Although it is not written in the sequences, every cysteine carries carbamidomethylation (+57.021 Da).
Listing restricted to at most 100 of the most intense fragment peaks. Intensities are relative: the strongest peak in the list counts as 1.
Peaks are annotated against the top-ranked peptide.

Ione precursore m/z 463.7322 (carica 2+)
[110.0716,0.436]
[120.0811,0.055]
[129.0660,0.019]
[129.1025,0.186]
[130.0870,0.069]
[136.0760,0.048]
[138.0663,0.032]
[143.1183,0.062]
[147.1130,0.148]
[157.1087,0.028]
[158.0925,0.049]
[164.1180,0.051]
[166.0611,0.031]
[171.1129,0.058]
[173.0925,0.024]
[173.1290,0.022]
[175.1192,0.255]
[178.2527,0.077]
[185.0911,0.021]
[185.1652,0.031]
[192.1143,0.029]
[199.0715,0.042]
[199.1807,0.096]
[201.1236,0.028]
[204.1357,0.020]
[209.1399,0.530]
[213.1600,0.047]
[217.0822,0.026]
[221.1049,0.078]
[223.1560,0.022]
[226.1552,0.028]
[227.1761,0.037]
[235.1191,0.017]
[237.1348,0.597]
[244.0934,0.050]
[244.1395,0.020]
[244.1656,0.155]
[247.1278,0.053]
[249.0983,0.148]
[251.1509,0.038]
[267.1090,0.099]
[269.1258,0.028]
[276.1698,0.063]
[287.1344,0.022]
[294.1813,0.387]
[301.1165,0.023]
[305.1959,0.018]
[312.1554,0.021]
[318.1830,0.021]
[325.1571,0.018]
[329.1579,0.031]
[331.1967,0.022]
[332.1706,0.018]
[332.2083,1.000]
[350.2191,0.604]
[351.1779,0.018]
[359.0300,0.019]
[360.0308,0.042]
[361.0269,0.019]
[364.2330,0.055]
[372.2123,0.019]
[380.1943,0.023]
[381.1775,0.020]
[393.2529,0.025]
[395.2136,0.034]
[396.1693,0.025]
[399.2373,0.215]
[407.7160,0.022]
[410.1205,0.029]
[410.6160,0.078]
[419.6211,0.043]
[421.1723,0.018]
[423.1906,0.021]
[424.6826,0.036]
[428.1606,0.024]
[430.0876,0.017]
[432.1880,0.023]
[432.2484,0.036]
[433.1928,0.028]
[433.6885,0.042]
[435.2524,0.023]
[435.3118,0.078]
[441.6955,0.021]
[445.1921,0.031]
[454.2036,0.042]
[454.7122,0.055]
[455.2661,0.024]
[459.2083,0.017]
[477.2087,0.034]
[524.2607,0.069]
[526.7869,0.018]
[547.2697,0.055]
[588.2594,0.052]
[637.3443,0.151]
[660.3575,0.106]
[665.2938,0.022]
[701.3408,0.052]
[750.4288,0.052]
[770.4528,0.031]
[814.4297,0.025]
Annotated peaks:
- immonium H, 110.07
- y1-H2O, 129.10
- y2, 244.17
- y1, 147.11
- b2-H2O, 249.10
- y6, 660.36
- b2, 267.11
- y1-NH3, 130.09
- y5, 547.27
- y4, 432.25
- b4-H2O, 477.21
- y2-H2O, 226.16
- b3, 380.19
- b6-H2O, 665.29
- y3, 331.20
Peptide call: EHIDTSPK
Match probability: 99%
Runners-up: nothing close
Mods: none; Calculated mass: 925.4505 Da; Bond coverage: 6 of 7; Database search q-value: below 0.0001; Organism: Moorella thermoacetica; Measured neutral mass: 925.450 Da; Order not fixed by the main ion series: E1-H2

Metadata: This sample is of Moorella thermoacetica ATCC 39073 origin. Sample details: strain: ATCC 39073. The enzyme used for digestion was trypsin. Instrument used: Orbitrap Fusion Lumos. Fragmentation used: HCD.